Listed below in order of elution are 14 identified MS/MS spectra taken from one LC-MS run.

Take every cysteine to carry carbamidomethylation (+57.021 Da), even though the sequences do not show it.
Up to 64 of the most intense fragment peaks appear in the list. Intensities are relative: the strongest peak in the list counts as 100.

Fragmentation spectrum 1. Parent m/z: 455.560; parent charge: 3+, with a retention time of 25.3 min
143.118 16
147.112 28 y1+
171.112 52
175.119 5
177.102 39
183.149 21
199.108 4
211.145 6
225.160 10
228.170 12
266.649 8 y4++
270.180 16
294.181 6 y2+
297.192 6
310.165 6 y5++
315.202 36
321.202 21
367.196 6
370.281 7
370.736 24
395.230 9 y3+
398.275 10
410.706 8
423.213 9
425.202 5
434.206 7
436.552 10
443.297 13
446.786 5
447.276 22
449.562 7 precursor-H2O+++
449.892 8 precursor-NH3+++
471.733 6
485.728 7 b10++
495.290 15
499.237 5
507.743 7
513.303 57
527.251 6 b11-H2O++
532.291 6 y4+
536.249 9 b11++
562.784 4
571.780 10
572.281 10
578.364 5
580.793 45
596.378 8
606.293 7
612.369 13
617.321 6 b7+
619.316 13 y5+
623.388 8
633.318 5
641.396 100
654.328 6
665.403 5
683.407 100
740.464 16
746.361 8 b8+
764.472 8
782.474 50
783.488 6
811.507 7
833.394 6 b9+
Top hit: AFGRGGAESHTFK 0.90
Order not fixed by the main ion series: A1-A7
Looks chimeric with: KVAVPTPAK, charge 2, m/z 455.79; its peaks: b2+ 228.170, y3+ 315.202, b4+ 398.275, y5+ 513.303, b6+ 596.378, y6+ 612.369, y7+ 683.407, b8+ 764.472, y8+ 782.474

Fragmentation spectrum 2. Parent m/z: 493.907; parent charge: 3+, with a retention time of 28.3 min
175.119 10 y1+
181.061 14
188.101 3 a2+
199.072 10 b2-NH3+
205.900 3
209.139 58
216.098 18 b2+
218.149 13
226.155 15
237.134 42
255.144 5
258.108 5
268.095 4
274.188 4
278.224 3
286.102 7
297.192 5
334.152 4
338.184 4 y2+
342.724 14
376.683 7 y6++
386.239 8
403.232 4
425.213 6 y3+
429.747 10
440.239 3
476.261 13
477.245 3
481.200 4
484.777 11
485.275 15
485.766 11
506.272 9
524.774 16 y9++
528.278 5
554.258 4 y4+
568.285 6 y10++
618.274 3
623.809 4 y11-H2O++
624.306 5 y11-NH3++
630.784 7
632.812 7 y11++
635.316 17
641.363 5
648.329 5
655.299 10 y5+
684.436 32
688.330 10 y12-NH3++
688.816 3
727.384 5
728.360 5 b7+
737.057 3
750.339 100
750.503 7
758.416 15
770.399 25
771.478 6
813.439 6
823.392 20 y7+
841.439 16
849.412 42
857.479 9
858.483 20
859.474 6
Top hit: SQESPKAPTESYR 0.99
Order not fixed by the main ion series: S1-Q2, P5-K6
Looks chimeric with: HVDEFSPR, charge 2, m/z 493.74; its peaks: b2+ 237.134, y4+ 506.272, y5+ 635.316, y6+ 750.339, y7+ 849.412

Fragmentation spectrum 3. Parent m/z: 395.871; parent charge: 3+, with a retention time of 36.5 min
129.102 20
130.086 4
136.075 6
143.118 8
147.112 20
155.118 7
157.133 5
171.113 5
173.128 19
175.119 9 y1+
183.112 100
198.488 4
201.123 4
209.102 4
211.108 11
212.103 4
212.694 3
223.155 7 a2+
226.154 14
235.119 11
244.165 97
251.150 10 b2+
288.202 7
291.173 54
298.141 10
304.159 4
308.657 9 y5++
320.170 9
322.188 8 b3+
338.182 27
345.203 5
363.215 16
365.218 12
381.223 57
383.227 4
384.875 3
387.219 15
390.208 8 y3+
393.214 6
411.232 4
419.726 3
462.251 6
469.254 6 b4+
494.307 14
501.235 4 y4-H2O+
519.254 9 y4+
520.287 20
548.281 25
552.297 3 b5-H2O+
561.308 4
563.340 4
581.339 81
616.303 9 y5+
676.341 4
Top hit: HIAFTPESQR 0.90
Order not fixed by the main ion series: H1-I2, S8-Q9

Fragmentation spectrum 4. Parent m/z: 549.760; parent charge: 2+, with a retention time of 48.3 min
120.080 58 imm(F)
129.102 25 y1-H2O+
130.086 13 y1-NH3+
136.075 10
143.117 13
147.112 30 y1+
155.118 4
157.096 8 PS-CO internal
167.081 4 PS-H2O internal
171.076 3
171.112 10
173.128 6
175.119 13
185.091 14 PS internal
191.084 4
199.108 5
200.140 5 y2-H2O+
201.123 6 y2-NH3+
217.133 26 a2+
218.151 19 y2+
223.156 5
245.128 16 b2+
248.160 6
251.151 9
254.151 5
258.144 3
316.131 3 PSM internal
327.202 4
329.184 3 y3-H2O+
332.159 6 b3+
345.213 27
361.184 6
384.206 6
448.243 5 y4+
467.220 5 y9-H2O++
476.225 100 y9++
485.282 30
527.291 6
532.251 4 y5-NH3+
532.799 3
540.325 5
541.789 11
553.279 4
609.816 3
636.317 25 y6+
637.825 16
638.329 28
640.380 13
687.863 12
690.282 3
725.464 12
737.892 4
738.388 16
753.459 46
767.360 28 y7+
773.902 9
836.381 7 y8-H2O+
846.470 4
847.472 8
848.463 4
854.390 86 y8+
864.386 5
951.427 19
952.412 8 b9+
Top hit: FPSMSTTEAK 0.99
Order not fixed by the main ion series: S5-T6, T7-E8

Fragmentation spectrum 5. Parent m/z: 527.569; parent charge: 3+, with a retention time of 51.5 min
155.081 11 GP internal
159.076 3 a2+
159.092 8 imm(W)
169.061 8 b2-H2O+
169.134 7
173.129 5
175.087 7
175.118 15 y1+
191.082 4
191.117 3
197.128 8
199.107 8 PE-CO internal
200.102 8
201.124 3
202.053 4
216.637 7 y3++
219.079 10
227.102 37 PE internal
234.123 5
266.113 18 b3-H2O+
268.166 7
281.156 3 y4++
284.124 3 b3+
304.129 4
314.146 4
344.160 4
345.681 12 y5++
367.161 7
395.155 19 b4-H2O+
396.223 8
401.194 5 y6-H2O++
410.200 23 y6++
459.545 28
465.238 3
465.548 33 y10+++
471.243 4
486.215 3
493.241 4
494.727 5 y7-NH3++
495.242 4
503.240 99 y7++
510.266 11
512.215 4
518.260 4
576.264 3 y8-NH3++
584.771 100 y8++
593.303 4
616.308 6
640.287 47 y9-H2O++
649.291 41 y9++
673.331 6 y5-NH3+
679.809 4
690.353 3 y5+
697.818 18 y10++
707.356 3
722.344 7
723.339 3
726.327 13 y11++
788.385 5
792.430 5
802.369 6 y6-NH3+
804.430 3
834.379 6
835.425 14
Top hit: EGPEYWEEETRR 0.99
Order not fixed by the main ion series: T10-R11

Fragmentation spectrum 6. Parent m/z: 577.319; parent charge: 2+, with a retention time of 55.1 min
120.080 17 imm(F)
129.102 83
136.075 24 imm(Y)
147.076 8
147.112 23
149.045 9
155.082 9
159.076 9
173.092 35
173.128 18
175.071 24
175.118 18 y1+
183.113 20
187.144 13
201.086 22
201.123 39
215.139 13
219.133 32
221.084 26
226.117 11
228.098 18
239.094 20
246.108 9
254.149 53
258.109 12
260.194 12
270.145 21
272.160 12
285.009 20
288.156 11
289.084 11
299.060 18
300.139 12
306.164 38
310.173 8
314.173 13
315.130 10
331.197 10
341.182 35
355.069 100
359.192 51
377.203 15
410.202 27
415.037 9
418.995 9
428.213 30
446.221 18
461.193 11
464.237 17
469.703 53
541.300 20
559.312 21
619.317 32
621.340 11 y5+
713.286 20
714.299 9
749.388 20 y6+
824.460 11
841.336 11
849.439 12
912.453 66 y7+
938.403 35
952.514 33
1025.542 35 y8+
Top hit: KLYQEFGIR 0.90
Order not fixed by the main ion series: E5-I8

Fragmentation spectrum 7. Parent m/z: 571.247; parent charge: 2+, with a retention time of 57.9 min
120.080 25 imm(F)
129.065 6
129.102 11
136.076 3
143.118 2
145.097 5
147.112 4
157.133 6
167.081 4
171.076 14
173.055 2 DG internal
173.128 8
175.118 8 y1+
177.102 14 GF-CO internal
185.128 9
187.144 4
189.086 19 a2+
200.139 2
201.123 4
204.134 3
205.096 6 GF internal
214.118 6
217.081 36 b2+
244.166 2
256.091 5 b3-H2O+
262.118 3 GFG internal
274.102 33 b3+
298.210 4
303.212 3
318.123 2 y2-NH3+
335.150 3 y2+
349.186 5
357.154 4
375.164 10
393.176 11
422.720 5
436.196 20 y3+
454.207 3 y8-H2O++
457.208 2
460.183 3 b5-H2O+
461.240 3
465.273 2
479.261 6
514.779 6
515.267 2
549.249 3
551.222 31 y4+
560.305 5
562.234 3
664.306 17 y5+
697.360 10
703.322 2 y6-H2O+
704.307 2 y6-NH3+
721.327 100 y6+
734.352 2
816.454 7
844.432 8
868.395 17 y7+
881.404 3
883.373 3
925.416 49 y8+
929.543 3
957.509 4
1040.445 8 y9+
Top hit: TDGFGLDTCR 0.99
Order not fixed by the main ion series: none
Looks chimeric with: LALFHVEQGK, charge 2, m/z 571.32; its peaks: y1+ 147.112, b2+ 185.128, y2+ 204.134, b3+ 298.210, y5+ 560.305, y6+ 697.360, y7+ 844.432, y8+ 957.509

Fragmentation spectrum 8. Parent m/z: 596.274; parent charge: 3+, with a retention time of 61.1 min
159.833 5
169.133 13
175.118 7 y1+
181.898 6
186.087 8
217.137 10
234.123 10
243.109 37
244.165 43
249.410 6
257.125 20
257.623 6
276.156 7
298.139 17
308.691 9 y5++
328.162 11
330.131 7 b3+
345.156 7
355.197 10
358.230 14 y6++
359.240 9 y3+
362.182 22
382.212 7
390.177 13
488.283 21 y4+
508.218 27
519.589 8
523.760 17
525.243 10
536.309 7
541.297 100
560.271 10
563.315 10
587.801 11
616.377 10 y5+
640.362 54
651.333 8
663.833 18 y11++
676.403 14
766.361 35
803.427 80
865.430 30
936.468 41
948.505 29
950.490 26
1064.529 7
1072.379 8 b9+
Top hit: DDVMHETEDVKEAIR 0.90
Order not fixed by the main ion series: D1-V3, H5-D9, A13-I14

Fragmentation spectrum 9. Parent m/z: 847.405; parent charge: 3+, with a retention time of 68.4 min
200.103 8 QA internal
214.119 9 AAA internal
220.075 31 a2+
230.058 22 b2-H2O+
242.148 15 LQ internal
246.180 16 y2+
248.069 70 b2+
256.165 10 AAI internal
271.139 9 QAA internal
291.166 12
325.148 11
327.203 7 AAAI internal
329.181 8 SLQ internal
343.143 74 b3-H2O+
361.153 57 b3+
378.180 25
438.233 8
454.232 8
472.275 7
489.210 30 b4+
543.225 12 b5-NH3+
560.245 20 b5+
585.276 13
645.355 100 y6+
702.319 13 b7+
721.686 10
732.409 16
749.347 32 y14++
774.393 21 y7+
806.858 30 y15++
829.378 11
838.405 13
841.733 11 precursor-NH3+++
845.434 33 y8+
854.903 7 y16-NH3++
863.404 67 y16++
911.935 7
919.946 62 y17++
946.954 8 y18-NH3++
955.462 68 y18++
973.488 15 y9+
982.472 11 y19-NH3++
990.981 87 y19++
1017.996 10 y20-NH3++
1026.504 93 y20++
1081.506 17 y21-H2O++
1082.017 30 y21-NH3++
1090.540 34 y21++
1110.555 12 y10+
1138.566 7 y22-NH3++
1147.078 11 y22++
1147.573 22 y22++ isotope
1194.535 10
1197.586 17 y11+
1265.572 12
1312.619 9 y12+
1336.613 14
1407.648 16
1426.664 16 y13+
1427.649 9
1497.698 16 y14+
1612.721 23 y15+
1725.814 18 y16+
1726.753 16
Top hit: CSLQAAAILDANDSHQAEPSSQVK 0.99
Order not fixed by the main ion series: C1-S2, P19-Q22, V23-K24

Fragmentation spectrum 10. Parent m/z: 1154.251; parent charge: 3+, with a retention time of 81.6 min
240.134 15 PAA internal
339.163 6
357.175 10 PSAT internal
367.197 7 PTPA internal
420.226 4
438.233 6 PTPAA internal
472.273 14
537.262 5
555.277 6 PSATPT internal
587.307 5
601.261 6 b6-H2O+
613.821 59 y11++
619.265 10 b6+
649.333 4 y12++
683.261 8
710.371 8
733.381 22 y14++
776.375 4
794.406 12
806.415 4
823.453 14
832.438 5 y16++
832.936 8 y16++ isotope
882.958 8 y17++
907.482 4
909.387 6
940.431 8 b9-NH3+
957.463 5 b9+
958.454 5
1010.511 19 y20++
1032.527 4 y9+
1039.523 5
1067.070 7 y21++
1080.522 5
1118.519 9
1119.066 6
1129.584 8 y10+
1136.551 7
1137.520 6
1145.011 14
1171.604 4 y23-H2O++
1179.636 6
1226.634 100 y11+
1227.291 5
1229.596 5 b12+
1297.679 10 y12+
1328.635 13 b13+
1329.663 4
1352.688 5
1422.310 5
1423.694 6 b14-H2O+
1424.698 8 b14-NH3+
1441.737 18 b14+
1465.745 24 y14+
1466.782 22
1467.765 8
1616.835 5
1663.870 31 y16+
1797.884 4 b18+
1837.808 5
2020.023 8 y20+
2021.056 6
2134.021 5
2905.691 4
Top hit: TQSSSQPLQSGQVLPSATPTPAAPPTSQQELQAK 0.90
Order not fixed by the main ion series: T1-Q6, P7-Q9, S10-Q12, P15-A17, P19-T20, P21-A22, T26-K34

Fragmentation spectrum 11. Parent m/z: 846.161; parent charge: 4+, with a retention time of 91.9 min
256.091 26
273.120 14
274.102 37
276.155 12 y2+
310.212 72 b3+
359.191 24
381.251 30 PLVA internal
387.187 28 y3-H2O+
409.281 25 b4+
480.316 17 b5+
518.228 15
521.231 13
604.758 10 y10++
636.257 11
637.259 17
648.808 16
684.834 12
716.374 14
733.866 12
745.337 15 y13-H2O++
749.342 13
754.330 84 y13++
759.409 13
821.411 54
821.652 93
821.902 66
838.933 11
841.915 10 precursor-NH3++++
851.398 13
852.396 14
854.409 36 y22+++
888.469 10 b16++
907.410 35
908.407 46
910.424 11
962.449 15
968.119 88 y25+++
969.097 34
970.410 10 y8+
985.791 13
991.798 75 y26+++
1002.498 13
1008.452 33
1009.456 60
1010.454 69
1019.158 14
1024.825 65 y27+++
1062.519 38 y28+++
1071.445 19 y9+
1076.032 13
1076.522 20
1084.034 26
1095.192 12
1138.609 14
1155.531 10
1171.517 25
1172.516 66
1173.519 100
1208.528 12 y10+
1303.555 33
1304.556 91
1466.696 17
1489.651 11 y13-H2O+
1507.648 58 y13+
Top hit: VPLVAPEDLRDDVIENVPTTHTEEYSGEEK 0.90
Order not fixed by the main ion series: V1-P2, P6-D8, L9-N16, P18-T20, E23-E28, E29-K30
Looks chimeric with: GTDIMYTGTIDCWR, charge 2, m/z 844.87; its peaks: b3+ 274.102, b5+ 518.228, y3+ 521.231, y4+ 636.257, y5+ 749.342, y7+ 907.410, y9+ 1171.517

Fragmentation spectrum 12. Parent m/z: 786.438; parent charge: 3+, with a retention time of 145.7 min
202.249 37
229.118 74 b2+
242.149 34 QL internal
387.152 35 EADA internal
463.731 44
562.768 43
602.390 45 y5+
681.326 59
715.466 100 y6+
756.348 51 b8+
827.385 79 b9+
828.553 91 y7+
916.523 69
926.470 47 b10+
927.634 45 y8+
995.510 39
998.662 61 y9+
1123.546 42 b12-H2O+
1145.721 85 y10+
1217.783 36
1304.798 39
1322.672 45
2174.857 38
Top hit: VEADAAQAAVQSAFAVLLTQLIK 0.90
Order not fixed by the main ion series: V1-E2, A3-A8, Q11-A13, T19-K23

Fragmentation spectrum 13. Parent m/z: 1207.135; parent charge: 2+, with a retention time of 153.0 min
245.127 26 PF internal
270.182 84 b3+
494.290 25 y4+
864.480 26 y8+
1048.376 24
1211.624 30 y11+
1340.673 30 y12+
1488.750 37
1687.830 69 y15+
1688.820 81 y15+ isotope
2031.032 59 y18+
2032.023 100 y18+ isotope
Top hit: VGILPFVAEFEEFAGLAESIFK 0.90
Order not fixed by the main ion series: V1-I3, P5-V7, A8-F10, E12-A14, G15-E18, S19-K22

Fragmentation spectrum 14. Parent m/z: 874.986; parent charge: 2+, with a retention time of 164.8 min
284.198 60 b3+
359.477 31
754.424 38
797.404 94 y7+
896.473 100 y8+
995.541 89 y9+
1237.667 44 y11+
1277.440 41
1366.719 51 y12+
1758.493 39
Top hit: VAIVEELVVGYETSLK 0.90
Order not fixed by the main ion series: V1-I3, E6-L7, G10-K16

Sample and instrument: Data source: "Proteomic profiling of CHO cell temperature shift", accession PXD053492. The material is from Cricetulus griseus. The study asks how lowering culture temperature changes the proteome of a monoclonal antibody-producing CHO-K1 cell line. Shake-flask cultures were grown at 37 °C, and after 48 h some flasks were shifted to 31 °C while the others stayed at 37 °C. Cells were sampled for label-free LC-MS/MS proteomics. Sample details: strain: CHO-K1 (monoclonal antibody producing); material: cells; medium: SFM-II; treatment: temperature shift to 31 °C. Proteolytic enzyme: trypsin. Run on Orbitrap Eclipse, fragmented with HCD.